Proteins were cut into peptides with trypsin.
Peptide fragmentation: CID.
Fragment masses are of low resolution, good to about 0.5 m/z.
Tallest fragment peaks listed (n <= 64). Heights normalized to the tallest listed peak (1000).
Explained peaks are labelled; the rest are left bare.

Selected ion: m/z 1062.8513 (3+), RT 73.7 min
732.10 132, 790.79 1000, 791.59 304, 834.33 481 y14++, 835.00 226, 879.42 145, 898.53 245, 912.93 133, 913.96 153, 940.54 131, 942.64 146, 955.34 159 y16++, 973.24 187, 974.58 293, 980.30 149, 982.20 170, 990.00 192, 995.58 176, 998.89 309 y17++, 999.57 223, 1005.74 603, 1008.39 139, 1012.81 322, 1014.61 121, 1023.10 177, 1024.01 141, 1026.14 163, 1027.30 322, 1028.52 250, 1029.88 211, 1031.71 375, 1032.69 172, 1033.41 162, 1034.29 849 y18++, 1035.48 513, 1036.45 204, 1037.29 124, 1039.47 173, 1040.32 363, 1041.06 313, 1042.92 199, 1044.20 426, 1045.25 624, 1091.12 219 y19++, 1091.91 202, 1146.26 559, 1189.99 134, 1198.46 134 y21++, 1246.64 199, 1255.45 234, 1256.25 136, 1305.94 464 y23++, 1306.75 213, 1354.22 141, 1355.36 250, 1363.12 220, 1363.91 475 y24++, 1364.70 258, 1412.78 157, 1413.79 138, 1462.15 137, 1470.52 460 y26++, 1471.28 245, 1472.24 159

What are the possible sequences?
VFDVDTNNTIASLESPPSESWQLQFHPK (firm)

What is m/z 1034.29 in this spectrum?
The peak at m/z 1034.29 belongs to y18++, i.e. the last 18 residues (ASLESPPSESWQLQFHPK), charge 2+.

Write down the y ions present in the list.
y14, y16, y17, y18, y19, y21, y23, y24 and y26.